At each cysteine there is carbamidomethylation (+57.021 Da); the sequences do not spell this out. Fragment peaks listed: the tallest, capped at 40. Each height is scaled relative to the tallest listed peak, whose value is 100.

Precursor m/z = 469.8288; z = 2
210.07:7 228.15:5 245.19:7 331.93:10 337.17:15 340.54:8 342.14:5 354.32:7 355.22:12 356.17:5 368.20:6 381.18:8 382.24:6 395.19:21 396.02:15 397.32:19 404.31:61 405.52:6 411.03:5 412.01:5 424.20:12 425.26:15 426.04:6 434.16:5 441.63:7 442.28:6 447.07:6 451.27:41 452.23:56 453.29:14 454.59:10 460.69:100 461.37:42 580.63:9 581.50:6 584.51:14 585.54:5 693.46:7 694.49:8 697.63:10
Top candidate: ILKPKLAR
Estimated probability: 85%
Other contenders: something unlisted (prob. 15%)
Elemental formula: C44H83N13O9
Precursor mass error: -0.7 ppm
Intensity explained: 40%
Source protein: ATP-dependent Clp protease ATP-binding subunit ClpC1 (clpC1, P9WPC9)
Location: 307-314
Protein's organism: Mycobacterium tuberculosis
Precursor neutral mass: 937.643 Da
Termini: one end was not made by the enzyme
Order not fixed by the main ion series: I1-K3, A7-R8
Interpreted peaks:
460.69 precursor-H2O++
452.23 b4+
337.17 b3-H2O+
453.29 b4+ 13C
584.51 y5+
355.22 b3+
580.63 b5+
693.46 b6+
434.16 b4-H2O+
228.15 y2-H2O+
585.54 y5+ 13C
342.14 y3-NH3+

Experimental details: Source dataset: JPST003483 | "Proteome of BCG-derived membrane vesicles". Species sampled: Mycobacterium tuberculosis variant bovis BCG. Conditions of this sample: strain: BCG; material: membrane vesicles; extract: SDS-PAGE in-gel tryptic digest. Protease: trypsin. Recorded on LTQ Orbitrap Velos Pro. Fragment masses are of low resolution, good to about 0.5 m/z.